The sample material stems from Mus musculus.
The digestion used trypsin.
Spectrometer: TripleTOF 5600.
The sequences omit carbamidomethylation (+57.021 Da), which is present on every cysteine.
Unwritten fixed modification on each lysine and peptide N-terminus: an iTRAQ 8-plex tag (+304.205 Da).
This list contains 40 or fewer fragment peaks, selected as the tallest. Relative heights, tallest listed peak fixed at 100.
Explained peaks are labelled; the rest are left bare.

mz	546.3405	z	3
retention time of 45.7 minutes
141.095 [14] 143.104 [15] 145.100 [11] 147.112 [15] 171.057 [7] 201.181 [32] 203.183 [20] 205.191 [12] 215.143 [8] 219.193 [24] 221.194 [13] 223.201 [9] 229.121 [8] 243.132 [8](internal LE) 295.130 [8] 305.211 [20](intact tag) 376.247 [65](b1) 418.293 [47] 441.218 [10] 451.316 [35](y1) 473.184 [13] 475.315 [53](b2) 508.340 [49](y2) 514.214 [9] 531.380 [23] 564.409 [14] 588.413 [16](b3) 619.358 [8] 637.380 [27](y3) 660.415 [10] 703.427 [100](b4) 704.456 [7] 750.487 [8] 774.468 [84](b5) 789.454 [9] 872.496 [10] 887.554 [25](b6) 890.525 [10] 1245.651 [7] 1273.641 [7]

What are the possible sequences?
AVLDALLEGK
Estimated probability: 0.99